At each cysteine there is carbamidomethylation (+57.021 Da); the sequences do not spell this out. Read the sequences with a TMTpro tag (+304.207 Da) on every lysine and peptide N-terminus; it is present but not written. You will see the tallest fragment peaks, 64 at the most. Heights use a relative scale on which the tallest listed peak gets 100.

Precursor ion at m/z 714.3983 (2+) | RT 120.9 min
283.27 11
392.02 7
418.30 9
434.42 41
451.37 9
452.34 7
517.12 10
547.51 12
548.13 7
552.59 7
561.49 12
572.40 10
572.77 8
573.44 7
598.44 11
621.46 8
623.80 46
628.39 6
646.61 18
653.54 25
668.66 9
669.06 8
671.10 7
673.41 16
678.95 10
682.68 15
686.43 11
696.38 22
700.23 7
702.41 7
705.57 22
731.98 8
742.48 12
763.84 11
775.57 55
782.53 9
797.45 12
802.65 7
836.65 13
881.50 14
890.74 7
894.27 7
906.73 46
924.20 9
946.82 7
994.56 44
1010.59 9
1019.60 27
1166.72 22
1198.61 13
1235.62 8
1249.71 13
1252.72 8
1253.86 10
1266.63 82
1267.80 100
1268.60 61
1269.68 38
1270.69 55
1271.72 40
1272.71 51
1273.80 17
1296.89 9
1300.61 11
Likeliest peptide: EIVEMLFSR (confidence 99%)
Mods: only the fixed ones; Chemical formula: C58[13C]7H107N13[15N]2O18S; Theoretical neutral mass: 1426.7815 Da; Backbone bonds with an ion: 8 of 8; Order taken from the database: none
Ions assigned:
ion	m/z
y5+	653.54
y6+	782.53
y6++	392.02
y7+	881.50
y8+	994.56
b1+	434.42
b2+	547.51
b3+	646.61
b4+	775.57
b5+	906.73
b6+	1019.60
b7+	1166.72
b8+	1253.86
b3-H2O+	628.39
b8-H2O+	1235.62
prec-H2O++	705.57

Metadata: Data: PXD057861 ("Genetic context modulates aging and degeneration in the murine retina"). organism=Mus musculus. Experimental condition: material: retina; mixed conditions: nine mouse strains at 4, 12 and 18 months, both sexes, plus pooled carrier channel. Digested with trypsin. Acquisition details: instrument Orbitrap Eclipse, fragmentation CID. Fragment masses are of low resolution, good to about 0.5 m/z.